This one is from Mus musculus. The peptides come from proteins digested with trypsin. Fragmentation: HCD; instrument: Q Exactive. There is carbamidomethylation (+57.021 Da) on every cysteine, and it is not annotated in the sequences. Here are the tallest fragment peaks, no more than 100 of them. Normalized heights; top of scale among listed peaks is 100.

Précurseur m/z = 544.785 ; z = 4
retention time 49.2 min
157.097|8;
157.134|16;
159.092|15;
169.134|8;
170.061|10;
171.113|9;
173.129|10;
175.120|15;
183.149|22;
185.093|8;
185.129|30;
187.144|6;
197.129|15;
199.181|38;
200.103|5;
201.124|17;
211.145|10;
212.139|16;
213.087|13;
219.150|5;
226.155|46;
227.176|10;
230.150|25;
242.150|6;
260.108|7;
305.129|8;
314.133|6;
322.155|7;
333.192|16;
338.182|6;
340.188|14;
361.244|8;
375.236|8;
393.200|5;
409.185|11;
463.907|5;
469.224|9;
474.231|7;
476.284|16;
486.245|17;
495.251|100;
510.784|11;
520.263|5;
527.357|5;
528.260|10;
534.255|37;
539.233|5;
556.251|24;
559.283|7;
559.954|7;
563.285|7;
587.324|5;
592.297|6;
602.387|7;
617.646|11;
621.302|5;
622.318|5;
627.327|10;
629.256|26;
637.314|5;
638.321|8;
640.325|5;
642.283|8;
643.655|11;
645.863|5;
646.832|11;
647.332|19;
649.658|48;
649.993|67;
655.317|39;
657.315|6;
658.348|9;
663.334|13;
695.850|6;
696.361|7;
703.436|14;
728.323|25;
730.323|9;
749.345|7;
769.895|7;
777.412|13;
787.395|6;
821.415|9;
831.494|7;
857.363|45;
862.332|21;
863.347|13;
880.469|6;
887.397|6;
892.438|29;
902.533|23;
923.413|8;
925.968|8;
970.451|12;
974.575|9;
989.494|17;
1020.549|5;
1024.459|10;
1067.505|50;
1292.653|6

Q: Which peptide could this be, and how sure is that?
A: TKPSSHFVPKPIEVCMYR
Match probability: 99%

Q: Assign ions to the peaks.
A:
m/z 175.120: y1
m/z 338.182: y2
m/z 469.224: y3
m/z 629.256: y4
m/z 728.323: y5
m/z 857.363: y6
m/z 970.451: y7
m/z 1067.505: y8
m/z 534.255: y8^2
m/z 1292.653: y10
m/z 646.832: y10^2
m/z 696.361: y11^2
m/z 769.895: y12^2
m/z 559.283: y13^3
m/z 649.658: y16^3
m/z 230.150: b2
m/z 638.321: b6
m/z 393.200: b7^2
m/z 212.139: b2-H2O
m/z 621.302: b6-NH3
m/z 340.188: PIE internal
m/z 409.185: PSSH internal
m/z 556.251: PSSHF internal
m/z 655.317: PSSHFV internal
m/z 730.323: PIEVCM internal
m/z 649.993: y16^3 isotope
Likely also present: IAAQTLLGTAK, 2+, precursor 543.83. Ions: b2 185.129, y6 602.387, y7 703.436, y8 831.494, y9 902.533